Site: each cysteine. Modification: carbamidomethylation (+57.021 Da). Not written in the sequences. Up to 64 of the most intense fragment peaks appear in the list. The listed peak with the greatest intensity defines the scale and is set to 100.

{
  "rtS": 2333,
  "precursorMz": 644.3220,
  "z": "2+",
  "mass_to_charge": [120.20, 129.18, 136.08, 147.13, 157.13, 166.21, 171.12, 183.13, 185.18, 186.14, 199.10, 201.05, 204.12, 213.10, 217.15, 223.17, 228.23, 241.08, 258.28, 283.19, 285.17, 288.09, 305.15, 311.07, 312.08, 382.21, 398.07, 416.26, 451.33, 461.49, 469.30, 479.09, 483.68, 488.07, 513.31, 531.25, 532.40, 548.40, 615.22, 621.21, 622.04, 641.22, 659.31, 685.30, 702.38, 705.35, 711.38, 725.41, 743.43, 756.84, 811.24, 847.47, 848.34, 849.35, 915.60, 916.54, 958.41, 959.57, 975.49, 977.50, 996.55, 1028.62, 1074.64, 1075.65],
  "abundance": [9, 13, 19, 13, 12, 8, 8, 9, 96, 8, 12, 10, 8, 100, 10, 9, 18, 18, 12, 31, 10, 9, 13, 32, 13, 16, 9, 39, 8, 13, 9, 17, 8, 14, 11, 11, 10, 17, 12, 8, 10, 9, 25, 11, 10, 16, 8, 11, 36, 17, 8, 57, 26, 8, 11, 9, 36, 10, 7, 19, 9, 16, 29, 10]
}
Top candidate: FYAYPDDLRK
P(correct): 99%
Chemical formula: C61H86N14O17 | Monoisotopic mass: 1286.6295 Da | Error: -0.1 ppm | Matched intensity: 24% | Backbone bonds with an ion: 6 of 9 | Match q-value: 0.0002 | From protein: Bifunctional enzyme riboflavin biosynthesis protein ribD: diaminohydroxyphosphoribosylaminopyrimidine deaminase + 5-amino-6-(5-phosphoribosylamino)uracil reductase (MSMEI_2718, I7G7F4) | Species: Mycolicibacterium smegmatis | Measured neutral mass: 1286.629 Da
Explained peaks:
mz,ion
147.13,y1
416.26,y3
531.25,y4
743.43,y6
977.50,y8
311.07,b2
382.21,b3
129.18,y1-H2O
285.17,y2-H2O
513.31,y4-H2O
725.41,y6-H2O
283.19,a2
136.08,Y immonium

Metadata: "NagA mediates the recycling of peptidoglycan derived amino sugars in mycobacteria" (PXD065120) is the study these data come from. The sample under study is from Mycolicibacterium smegmatis. Sample conditions: material: whole cells; medium: Middlebrook 7H9; time: mid-exponential phase (OD600 0.8); genotype: nagA deletion mutant. Digestion enzyme: trypsin. Mass spectrometer used: Orbitrap Fusion. Fragment masses are of low resolution, good to about 0.5 m/z.